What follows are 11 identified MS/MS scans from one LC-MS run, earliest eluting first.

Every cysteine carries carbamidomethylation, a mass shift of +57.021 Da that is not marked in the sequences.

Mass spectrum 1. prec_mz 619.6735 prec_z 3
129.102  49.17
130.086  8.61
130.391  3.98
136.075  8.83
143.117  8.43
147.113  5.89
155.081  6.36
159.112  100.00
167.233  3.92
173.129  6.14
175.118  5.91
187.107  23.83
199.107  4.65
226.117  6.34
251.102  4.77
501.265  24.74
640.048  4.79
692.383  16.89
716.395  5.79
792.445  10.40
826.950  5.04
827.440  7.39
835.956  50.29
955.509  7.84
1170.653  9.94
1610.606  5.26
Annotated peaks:
* 129.102 = y1-H2O
* 130.086 = y1-NH3
* 147.113 = y1
* 159.112 = a2
* 187.107 = b2
* 226.117 = int PQ
* 501.265 = y4
* 692.383 = y12^2+
* 716.395 = y6
* 792.445 = y14^2+
* 826.950 = y15-H2O^2+
* 827.440 = y15-NH3^2+
* 835.956 = y15^2+
Interpretation: SVSTVVRPVTDSKPQEK - 0.90
Backbone bonds with an ion: 6 of 16 | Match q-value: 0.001

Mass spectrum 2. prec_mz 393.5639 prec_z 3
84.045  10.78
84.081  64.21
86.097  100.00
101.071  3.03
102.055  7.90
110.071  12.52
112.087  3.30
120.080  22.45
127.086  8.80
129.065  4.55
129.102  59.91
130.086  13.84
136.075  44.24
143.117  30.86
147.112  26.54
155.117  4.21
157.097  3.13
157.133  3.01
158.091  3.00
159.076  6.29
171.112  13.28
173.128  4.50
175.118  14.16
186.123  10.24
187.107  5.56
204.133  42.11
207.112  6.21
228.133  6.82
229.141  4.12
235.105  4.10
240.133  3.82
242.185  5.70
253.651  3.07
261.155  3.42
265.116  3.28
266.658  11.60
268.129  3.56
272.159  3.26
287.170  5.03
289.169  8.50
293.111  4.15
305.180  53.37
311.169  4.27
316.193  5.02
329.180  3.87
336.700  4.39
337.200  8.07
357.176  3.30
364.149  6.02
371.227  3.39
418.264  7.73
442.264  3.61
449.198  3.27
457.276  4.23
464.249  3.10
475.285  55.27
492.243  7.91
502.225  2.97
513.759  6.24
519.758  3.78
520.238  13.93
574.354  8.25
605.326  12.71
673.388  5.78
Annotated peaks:
* 84.045 = imm E-H2O
* 84.081 = imm K-NH3
* 86.097 = imm L/I
* 102.055 = imm E
* 129.102 = y1-H2O
* 130.086 = y1-NH3
* 136.075 = imm Y
* 143.117 = int AV-CO
* 147.112 = y1
* 157.097 = int VG
* 159.076 = int TG
* 171.112 = int AV
* 186.123 = y2-H2O
* 187.107 = y2-NH3
* 204.133 = y2
* 207.112 = int YA-CO
* 228.133 = int AVG
* 229.141 = y5-H2O^2+
* 235.105 = int YA
* 242.185 = b2
* 265.116 = int EY-CO
* 272.159 = int GLT
* 287.170 = y3-H2O
* 293.111 = int EY
* 305.180 = y3
* 329.180 = int GLTG
* 364.149 = int EYA
* 371.227 = b3
* 418.264 = y4
* 457.276 = y5-H2O
* 475.285 = y5
* 492.243 = int KEYA
* 574.354 = y6
* 605.326 = b5
Interpretation: LKEYAVGLTGK - 0.99
Backbone bonds with an ion: 8 of 10 | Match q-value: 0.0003

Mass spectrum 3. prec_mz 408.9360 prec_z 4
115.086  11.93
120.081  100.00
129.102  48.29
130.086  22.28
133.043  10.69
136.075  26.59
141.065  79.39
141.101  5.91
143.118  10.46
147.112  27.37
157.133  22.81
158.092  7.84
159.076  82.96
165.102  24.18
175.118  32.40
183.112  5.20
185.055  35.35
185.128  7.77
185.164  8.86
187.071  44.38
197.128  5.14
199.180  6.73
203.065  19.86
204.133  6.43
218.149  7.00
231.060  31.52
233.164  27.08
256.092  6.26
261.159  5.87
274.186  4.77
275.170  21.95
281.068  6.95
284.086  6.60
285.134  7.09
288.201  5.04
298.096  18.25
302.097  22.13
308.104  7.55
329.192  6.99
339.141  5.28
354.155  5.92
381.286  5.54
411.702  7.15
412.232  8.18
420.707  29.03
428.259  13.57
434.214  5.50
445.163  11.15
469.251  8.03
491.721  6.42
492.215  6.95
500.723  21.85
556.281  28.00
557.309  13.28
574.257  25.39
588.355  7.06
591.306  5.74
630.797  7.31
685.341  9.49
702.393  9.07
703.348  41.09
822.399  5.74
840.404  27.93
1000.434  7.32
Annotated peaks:
* 120.081 = imm F
* 129.102 = y1-H2O
* 130.086 = y1-NH3
* 133.043 = imm C(cam)
* 147.112 = y1
* 157.133 = int AL-CO
* 159.076 = a2
* 185.128 = int AL
* 187.071 = b2
* 203.065 = int DD-CO
* 218.149 = y2
* 231.060 = int DD
* 233.164 = int LF-CO
* 261.159 = int LF
* 275.170 = y3
* 284.086 = b3-H2O
* 285.134 = int HF
* 298.096 = int CH
* 302.097 = b3
* 308.104 = int FC
* 339.141 = int SGHG
* 411.702 = y8-H2O^2+
* 412.232 = y4
* 420.707 = y8^2+
* 445.163 = int FCH
* 469.251 = y5
* 491.721 = y9-H2O^2+
* 500.723 = y9^2+
* 556.281 = y6
* 574.257 = y10^2+
* 630.797 = y11^2+
* 685.341 = y7-H2O
* 703.348 = y7
* 822.399 = y8-H2O
* 840.404 = y8
* 1000.434 = y9
Interpretation: ADDALFCHFSGHGAK - 0.99
Backbone bonds with an ion: 13 of 14 | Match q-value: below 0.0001

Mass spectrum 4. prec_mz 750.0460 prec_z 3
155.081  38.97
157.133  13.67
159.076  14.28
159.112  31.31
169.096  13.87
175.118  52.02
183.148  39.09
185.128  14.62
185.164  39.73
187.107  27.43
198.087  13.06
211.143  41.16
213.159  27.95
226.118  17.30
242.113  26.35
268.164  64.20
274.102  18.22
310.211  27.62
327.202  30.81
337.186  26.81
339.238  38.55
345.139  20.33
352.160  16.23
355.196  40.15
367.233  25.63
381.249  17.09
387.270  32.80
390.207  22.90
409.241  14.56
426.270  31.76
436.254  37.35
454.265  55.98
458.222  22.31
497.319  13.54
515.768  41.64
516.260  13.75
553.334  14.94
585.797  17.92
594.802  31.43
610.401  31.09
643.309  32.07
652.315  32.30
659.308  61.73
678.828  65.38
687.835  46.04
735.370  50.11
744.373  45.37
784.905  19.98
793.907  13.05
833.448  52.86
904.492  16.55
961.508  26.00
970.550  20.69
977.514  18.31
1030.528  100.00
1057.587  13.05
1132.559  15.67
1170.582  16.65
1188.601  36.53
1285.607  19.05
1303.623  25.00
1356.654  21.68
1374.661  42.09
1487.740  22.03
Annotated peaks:
* 175.118 = y1
* 390.207 = y3
* 497.319 = b4
* 610.401 = b5
* 659.308 = y6
* 744.373 = parent-NH3^3+
Interpretation: RINIIFQQGNNYQPGDSQR - 0.90
Backbone bonds with an ion: 5 of 18 | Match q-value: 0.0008

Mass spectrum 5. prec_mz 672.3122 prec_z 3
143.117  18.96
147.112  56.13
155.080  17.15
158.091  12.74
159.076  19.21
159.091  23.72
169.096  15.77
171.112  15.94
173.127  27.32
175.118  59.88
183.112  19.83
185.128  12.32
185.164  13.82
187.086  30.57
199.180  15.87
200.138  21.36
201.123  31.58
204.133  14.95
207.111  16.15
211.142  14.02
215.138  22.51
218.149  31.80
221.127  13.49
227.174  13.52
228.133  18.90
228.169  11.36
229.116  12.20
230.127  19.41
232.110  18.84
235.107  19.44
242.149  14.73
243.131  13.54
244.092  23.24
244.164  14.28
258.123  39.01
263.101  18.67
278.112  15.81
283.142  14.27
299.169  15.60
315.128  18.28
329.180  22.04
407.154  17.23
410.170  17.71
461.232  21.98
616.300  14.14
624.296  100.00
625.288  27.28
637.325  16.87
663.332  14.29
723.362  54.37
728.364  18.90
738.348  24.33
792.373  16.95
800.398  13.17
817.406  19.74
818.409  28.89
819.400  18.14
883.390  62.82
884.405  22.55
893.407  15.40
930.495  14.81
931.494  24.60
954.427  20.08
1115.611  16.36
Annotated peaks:
* 147.112 = y1
* 200.138 = y2-H2O
* 201.123 = y2-NH3
* 211.142 = b2-NH3
* 218.149 = y2
* 228.169 = b2
* 315.128 = int NEA
* 329.180 = y3-H2O
* 407.154 = int YNE
* 410.170 = int DFF
* 461.232 = y4
* 624.296 = y5
* 637.325 = b5
* 723.362 = y6
* 800.398 = b6
* 883.390 = y7
* 954.427 = y8
Interpretation: VKDFFYSSSACVYNEAK - 0.99
Backbone bonds with an ion: 10 of 16 | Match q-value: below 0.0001

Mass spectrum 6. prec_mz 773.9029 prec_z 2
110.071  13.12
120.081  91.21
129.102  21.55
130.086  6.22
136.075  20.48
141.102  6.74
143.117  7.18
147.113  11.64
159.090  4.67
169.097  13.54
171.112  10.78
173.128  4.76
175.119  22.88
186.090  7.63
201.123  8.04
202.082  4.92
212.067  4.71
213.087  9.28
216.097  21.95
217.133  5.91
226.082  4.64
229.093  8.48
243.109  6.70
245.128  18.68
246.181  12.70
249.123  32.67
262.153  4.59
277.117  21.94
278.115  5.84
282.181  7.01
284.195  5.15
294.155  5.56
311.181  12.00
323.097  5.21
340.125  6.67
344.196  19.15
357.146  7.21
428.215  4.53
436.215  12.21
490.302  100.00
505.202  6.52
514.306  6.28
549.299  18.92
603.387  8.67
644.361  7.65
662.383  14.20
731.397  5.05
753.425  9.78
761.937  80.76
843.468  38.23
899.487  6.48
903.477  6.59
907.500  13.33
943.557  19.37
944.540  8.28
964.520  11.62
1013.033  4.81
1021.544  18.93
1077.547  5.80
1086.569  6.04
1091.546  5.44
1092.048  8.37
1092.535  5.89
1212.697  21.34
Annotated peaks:
* 129.102 = y1-H2O
* 130.086 = y1-NH3
* 147.113 = y1
* 216.097 = b2
* 644.361 = y6
* 731.397 = y7
* 903.477 = y9
Interpretation: SQLSDLATSPDIATK - 0.90
Backbone bonds with an ion: 5 of 14 | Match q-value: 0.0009
Looks chimeric with: FENNQYPGRPATPALILSSSR (3+), giving y1 175.119, y2 262.153, b2 277.117, y4 436.215, b4 505.202, y5 549.299, y6 662.383, y9 943.557, y12 1212.697

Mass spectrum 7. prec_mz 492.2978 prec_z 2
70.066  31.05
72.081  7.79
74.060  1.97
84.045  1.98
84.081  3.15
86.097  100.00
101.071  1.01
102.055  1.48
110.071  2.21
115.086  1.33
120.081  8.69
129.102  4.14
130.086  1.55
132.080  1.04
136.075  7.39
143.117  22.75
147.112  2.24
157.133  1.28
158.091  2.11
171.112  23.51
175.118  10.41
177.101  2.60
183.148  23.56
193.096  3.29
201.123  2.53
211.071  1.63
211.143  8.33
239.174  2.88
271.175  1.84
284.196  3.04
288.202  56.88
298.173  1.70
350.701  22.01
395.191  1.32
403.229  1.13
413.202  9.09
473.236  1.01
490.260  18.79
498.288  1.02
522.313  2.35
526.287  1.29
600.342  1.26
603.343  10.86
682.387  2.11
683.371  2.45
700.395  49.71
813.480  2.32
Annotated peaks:
* 70.066 = imm P
* 86.097 = imm L/I
* 143.117 = a2
* 158.091 = y1-NH3
* 171.112 = b2
* 175.118 = y1
* 183.148 = int LP-CO
* 201.123 = int IS
* 211.143 = int LP
* 271.175 = y2-NH3
* 284.196 = b3
* 288.202 = y2
* 298.173 = int PIS
* 350.701 = y6^2+
* 403.229 = y3
* 413.202 = int PISD
* 473.236 = y4-NH3
* 490.260 = y4
* 526.287 = int PISDI
* 603.343 = y5
* 682.387 = y6-H2O
* 683.371 = y6-NH3
* 700.395 = y6
* 813.480 = y7
Interpretation: GLLPISDIR - 0.99
Backbone bonds with an ion: 7 of 8 | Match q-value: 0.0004

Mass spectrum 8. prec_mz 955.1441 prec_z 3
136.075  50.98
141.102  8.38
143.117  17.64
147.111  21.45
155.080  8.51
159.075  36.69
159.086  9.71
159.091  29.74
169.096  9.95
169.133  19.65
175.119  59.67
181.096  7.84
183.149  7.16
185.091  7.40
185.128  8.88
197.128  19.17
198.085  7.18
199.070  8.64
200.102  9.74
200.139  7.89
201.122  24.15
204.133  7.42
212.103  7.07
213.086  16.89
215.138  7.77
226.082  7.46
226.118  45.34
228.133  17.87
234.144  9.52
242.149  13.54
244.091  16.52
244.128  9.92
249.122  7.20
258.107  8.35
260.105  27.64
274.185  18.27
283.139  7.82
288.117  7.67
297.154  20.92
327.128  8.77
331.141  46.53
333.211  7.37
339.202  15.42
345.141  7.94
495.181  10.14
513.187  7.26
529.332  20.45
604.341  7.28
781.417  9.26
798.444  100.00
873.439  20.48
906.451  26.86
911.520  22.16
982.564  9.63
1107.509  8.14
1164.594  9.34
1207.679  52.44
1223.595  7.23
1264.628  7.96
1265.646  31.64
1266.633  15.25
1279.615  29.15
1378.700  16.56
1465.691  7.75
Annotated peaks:
* 175.119 = y1
* 226.118 = b3-H2O
* 242.149 = int LGA
* 244.128 = b3
* 258.107 = int GAE
* 274.185 = y2
* 283.139 = int PNA
* 297.154 = int PQA
* 339.202 = b4-H2O
* 604.341 = y11^2+
* 781.417 = y7-NH3
* 798.444 = y7
* 911.520 = y8
* 982.564 = y9
* 1207.679 = y11
Interpretation: GSVLGAEQEEVGGNQNSPQALPNALEVR - 0.90
Backbone bonds with an ion: 7 of 27 | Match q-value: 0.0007

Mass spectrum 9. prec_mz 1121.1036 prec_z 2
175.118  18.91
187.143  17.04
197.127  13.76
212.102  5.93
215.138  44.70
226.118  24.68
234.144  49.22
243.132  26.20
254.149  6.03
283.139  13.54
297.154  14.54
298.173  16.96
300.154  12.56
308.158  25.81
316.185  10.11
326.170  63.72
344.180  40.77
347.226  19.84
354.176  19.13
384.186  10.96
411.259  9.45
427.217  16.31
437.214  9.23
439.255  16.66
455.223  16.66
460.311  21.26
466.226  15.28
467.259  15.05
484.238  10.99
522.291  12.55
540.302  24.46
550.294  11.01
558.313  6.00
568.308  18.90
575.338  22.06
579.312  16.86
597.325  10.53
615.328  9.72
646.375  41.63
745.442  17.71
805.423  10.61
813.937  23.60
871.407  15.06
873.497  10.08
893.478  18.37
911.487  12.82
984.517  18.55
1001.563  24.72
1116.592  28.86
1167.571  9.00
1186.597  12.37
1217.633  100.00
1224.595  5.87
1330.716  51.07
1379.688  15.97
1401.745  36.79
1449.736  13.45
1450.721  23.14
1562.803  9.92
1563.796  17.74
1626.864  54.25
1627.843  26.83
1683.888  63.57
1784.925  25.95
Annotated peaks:
* 215.138 = a2
* 226.118 = int PQ
* 234.144 = y2
* 243.132 = b2
* 283.139 = int GPQ
* 297.154 = int PQA
* 300.154 = int ADL
* 316.185 = a3
* 326.170 = b3-H2O
* 344.180 = b3
* 347.226 = y3
* 354.176 = int GPQA
* 384.186 = int TGPQ
* 439.255 = b4-H2O
* 460.311 = y4
* 540.302 = b5-H2O
* 558.313 = b5
* 575.338 = y5
* 597.325 = b6-H2O
* 615.328 = b6
* 646.375 = y6
* 745.442 = y7
* 805.423 = y15-NH3^2+
* 813.937 = y15^2+
* 873.497 = y8
* 893.478 = b9-H2O
* 911.487 = b9
* 1001.563 = y9
* 1116.592 = y10
* 1217.633 = y11
* 1330.716 = y12
* 1401.745 = y13
* 1626.864 = y15
* 1683.888 = y16
* 1784.925 = y17
Interpretation: ELTLTGPQAITDQQVADLISK - 0.99
Backbone bonds with an ion: 17 of 20 | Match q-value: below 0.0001

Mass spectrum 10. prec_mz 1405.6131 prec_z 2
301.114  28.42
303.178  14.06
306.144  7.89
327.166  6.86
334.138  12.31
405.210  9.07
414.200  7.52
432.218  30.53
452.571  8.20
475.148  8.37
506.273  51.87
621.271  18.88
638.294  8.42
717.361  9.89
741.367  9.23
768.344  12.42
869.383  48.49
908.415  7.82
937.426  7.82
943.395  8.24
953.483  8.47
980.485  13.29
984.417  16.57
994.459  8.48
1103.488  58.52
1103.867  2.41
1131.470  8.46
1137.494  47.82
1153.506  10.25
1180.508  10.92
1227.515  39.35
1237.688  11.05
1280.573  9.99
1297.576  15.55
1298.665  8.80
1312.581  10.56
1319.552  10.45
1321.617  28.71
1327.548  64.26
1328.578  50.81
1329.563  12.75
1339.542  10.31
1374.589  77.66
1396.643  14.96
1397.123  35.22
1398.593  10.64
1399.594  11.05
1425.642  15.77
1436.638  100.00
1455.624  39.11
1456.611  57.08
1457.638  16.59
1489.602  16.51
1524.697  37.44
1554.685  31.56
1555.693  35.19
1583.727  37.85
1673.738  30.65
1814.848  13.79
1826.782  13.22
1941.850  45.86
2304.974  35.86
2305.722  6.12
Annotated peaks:
* 301.114 = int NDA
* 306.144 = a3
* 334.138 = b3
* 414.200 = int NDAI
* 621.271 = y5
* 768.344 = y6
* 869.383 = y7
* 908.415 = b8
* 943.395 = y16-NH3^2+
* 984.417 = y8
* 1103.488 = y18^2+
* 1137.494 = b10
* 1180.508 = y20-H2O^2+
* 1227.515 = y10
* 1312.581 = y22^2+
* 1321.617 = b12
* 1374.589 = y11
* 1397.123 = parent-NH3^2+
* 1436.638 = b13
* 1489.602 = y12
* 1583.727 = b14
* 1673.738 = y14
* 1826.782 = b16
* 1941.850 = b17
* 2304.974 = b20
Interpretation: GEFVGDFRNDAIDFGWDTFDEETK - 0.99
Backbone bonds with an ion: 13 of 23 | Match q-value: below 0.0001

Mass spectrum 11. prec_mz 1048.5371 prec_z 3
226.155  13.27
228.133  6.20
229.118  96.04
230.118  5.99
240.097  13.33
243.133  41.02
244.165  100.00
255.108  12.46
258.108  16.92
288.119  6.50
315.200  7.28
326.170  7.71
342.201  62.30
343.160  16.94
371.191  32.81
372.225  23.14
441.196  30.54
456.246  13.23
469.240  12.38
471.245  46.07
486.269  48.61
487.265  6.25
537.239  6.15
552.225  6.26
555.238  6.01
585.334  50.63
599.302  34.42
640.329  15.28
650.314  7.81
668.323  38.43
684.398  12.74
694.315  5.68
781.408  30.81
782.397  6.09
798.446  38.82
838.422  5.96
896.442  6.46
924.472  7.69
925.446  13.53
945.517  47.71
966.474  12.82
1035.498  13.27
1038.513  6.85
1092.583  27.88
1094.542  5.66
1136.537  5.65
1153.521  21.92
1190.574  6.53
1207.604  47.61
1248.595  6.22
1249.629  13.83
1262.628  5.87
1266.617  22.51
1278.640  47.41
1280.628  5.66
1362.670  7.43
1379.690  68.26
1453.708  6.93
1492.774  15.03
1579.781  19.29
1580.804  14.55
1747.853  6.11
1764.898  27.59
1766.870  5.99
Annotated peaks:
* 226.155 = y2-H2O
* 228.133 = int GGL
* 229.118 = b2
* 240.097 = int EQ-H2O
* 243.133 = int LE
* 244.165 = y2
* 258.108 = int EQ
* 288.119 = int TAD
* 315.200 = y3
* 326.170 = int PDI
* 342.201 = b3
* 343.160 = int IDGG
* 371.191 = int LEQ
* 372.225 = y4
* 441.196 = int PDID
* 469.240 = y5-NH3
* 471.245 = b4
* 486.269 = y5
* 555.238 = int PDIDGG
* 585.334 = y6
* 599.302 = b5
* 684.398 = y7
* 781.408 = y8-NH3
* 798.446 = y8
* 924.472 = b8
* 945.517 = y9
* 1092.583 = y10
* 1153.521 = b11
* 1190.574 = y11-NH3
* 1207.604 = y11
* 1248.595 = b12-H2O
* 1266.617 = b12
* 1278.640 = y12
* 1362.670 = b13-NH3
* 1379.690 = b13
* 1492.774 = y14
* 1747.853 = b18-NH3
* 1764.898 = b18
Interpretation: DLLEQPDIDGGLIGGASLTADFFNVVNGAPK - 0.99
Backbone bonds with an ion: 21 of 30 | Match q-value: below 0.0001

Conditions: Sample species: Phaeodactylum tricornutum. Enzyme: trypsin. Recorded on Q Exactive Plus.